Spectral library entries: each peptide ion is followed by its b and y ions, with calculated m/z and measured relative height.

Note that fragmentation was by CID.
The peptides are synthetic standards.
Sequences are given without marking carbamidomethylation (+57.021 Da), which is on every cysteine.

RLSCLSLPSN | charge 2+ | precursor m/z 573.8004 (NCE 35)
220.093   3 [y(2)] / 270.192   1 [b(2)] / 315.673   1 [b(5)(2+)] / 317.146   63 [y(3)] / 357.224   1 [b(3)] / 359.189   1 [b(6)(2+)] / 415.731   1 [b(7)(2+)] / 430.230   7 [y(4)] /
464.258   3 [b(8)(2+)] / 507.774   4 [b(9)(2+)] / 517.255   6 [b(4)] / 517.262   6 [y(5)] / 630.339   8 [b(5)] / 630.346   8 [y(6)] / 717.371   7 [b(6)] / 790.376   1 [y(7)] /
830.455   100 [b(7)] / 877.408   1 [y(8)] / 927.508   1 [b(8)] / 990.492   1 [y(9)] / 1014.540   3 [b(9)]

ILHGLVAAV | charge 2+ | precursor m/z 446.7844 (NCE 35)
118.086   1 [y(1)] / 189.123   42 [y(2)] / 211.132   1 [b(4)(2+)] / 227.175   1 [b(2)] / 260.160   15 [y(3)] / 317.208   1 [b(6)(2+)] / 352.726   5 [b(7)(2+)] / 359.229   10 [y(4)] /
364.234   3 [b(3)] / 388.245   92 [b(8)(2+)] / 390.242   9 [y(8)(2+)] / 421.256   1 [b(4)] / 472.313   1 [y(5)] / 529.334   1 [y(6)] / 534.340   15 [b(5)] / 633.408   39 [b(6)] /
666.393   3 [y(7)] / 704.445   92 [b(7)] / 775.482   100 [b(8)] / 779.477   2 [y(8)]

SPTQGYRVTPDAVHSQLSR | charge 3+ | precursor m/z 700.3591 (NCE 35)
252.150   1 [y(4)(2+)] / 262.151   4 [y(2)] / 286.140   2 [b(3)] / 364.196   59 [y(6)(2+)] / 375.235   9 [y(3)] / 395.696   5 [b(7)(2+)] / 413.730   8 [y(7)(2+)] / 414.198   8 [b(4)] /
445.230   5 [b(8)(2+)] / 449.249   40 [y(8)(2+)] / 471.220   2 [b(5)] / 495.754   16 [b(9)(2+)] / 503.294   21 [y(4)] / 506.762   1 [y(9)(2+)] / 544.280   2 [b(10)(2+)] / 555.289   40 [y(10)(2+)] /
590.326   100 [y(5)] / 601.794   14 [b(11)(2+)] / 605.812   17 [y(11)(2+)] / 634.283   5 [b(6)] / 637.312   38 [b(12)(2+)] / 655.347   5 [y(12)(2+)] / 686.846   20 [b(13)(2+)] / 727.385   97 [y(6)] /
733.397   14 [y(13)(2+)] / 755.376   36 [b(14)(2+)] / 790.384   8 [b(7)] / 798.892   6 [b(15)(2+)] / 814.929   12 [y(14)(2+)] / 826.453   17 [y(7)] / 843.440   63 [y(15)(2+)] / 889.453   11 [b(8)] /
897.490   17 [y(8)] / 919.463   16 [b(17)(2+)] / 957.993   50 [y(17)(2+)] / 962.979   14 [b(18)(2+)] / 990.500   33 [b(9)] / 1006.519   1 [y(18)(2+)] / 1012.517   6 [y(9)] / 1087.553   1 [b(10)] /
1109.570   29 [y(10)] / 1202.580   24 [b(11)] / 1210.617   1 [y(11)] / 1273.617   14 [b(12)] / 1309.686   1 [y(12)] / 1372.686   29 [b(13)] / 1724.835   1 [b(16)]

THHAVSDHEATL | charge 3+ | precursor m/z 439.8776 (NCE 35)
132.102   6 [y(1)] / 224.109   1 [b(4)(2+)] / 233.150   9 [y(2)] / 239.114   7 [b(2)] / 273.643   11 [b(5)(2+)] / 304.187   1 [y(3)] / 317.159   1 [b(6)(2+)] / 343.161   1 [y(6)(2+)] /
374.672   1 [b(7)(2+)] / 376.173   4 [b(3)] / 386.677   6 [y(7)(2+)] / 443.202   1 [b(8)(2+)] / 447.210   3 [b(4)] / 471.730   1 [y(9)(2+)] / 507.723   7 [b(9)(2+)] / 540.259   2 [y(10)(2+)] /
543.242   33 [b(10)(2+)] / 546.278   2 [b(5)] / 570.288   1 [y(5)] / 593.765   100 [b(11)(2+)] / 608.789   2 [y(11)(2+)] / 633.310   1 [b(6)] / 685.315   1 [y(6)] / 748.337   1 [b(7)] /
772.347   7 [y(7)] / 871.416   1 [y(8)] / 885.396   1 [b(8)] / 942.453   1 [y(9)] / 1014.439   1 [b(9)] / 1085.476   1 [b(10)]

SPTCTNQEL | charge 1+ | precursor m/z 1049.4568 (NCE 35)
389.203   2 [y(3)] / 446.170   10 [b(4)] / 503.246   5 [y(4)] / 547.218   15 [b(5)] / 604.294   7 [y(5)] / 661.261   27 [b(6)] / 764.324   21 [y(6)] / 789.320   48 [b(7)] /
865.372   23 [y(7)] / 918.362   100 [b(8)] / 962.425   6 [y(8)]

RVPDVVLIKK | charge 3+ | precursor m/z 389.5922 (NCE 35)
128.592   1 [b(2)(2+)] / 138.108   1 [y(2)(2+)] / 147.113   6 [y(1)] / 177.118   1 [b(3)(2+)] / 194.650   1 [y(3)(2+)] / 234.632   1 [b(4)(2+)] / 251.192   18 [y(4)(2+)] / 256.177   3 [b(2)] /
275.208   8 [y(2)] / 284.166   3 [b(5)(2+)] / 300.726   23 [y(5)(2+)] / 333.700   6 [b(6)(2+)] / 350.260   51 [y(6)(2+)] / 353.230   1 [b(3)] / 388.292   1 [y(3)] / 390.242   1 [b(7)(2+)] /
407.773   1 [y(7)(2+)] / 446.784   1 [b(8)(2+)] / 456.300   1 [y(8)(2+)] / 468.257   61 [b(4)] / 501.376   100 [y(4)] / 505.834   1 [y(9)(2+)] / 510.832   1 [b(9)(2+)] / 567.325   84 [b(5)] /
600.444   23 [y(5)] / 666.393   26 [b(6)] / 699.513   1 [y(6)] / 779.477   3 [b(7)] / 814.540   1 [y(7)] / 892.561   4 [b(8)] / 911.592   1 [y(8)]

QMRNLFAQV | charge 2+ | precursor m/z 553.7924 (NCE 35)
246.145   10 [y(2)] / 260.106   1 [b(2)] / 265.629   1 [b(4)(2+)] / 317.182   11 [y(3)] / 322.171   1 [b(5)(2+)] / 395.705   2 [b(6)(2+)] / 416.207   3 [b(3)] / 424.243   2 [y(7)(2+)] /
431.224   10 [b(7)(2+)] / 464.250   11 [y(4)] / 489.763   2 [y(8)(2+)] / 495.253   100 [b(8)(2+)] / 530.250   9 [b(4)] / 577.334   1 [y(5)] / 643.334   16 [b(5)] / 691.377   2 [y(6)] /
790.403   27 [b(6)] / 847.478   4 [y(7)] / 861.440   35 [b(7)] / 978.519   1 [y(8)] / 989.499   1 [b(8)]

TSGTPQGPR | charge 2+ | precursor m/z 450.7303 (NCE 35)
175.119   10 [y(1)] / 189.087   18 [b(2)] / 229.130   2 [y(4)(2+)] / 246.108   9 [b(3)] / 272.172   6 [y(2)] / 277.656   10 [y(5)(2+)] / 328.180   11 [y(6)(2+)] / 329.193   34 [y(3)] /
347.156   42 [b(4)] / 356.690   7 [y(7)(2+)] / 400.206   12 [y(8)(2+)] / 444.209   65 [b(5)] / 457.252   4 [y(4)] / 554.305   100 [y(5)] / 572.267   6 [b(6)] / 629.289   2 [b(7)] /
655.352   10 [y(6)] / 712.374   55 [y(7)] / 726.342   6 [b(8)] / 799.406   2 [y(8)]